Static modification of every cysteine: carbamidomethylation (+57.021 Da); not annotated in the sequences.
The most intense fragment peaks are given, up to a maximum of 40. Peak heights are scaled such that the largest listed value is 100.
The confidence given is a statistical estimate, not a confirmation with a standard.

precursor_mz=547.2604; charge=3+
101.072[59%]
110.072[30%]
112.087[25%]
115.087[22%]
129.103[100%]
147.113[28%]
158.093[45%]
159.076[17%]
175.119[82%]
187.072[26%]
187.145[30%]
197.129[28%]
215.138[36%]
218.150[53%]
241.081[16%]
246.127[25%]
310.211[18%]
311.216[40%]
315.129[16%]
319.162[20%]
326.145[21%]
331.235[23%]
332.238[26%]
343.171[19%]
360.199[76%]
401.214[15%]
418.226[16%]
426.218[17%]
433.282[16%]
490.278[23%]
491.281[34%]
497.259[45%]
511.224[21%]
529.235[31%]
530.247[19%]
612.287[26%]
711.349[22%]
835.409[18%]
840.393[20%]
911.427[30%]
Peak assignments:
mz,ion
175.119,y1 +R
426.218,y3 +HN
497.259,y4 +A
612.287,y5 +D
711.349,y6 +V
840.393,y7 +E
911.427,y8 +A
215.138,b2 +LT
158.093,y1-17
197.129,b2-18
187.145,a2
101.072,immonium Q
110.072,immonium H
112.087,immonium R-17
Sequences that fit: {"LTEEQQAEVDAHNR": "99%"}
PTMs: none
Explained intensity: 40%
Bonds covered: 8 of 13
Protein match: Uncharacterized protein (NCU16742, V5IN02)
Protein's organism: Neurospora crassa
Precursor neutral mass: 1638.759 Da

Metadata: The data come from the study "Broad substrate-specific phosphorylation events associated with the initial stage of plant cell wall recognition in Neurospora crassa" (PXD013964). Biological source: Neurospora crassa. Sample details: strain: FGSC 2489; genotype: wild type; medium: Vogel's salts, pre-grown on 2% sucrose; treatment: D-galacturonic acid + L-rhamnose; dose: 1 mM each; time: 2 minute. Digestion enzyme: trypsin. Source instrument: Q Exactive.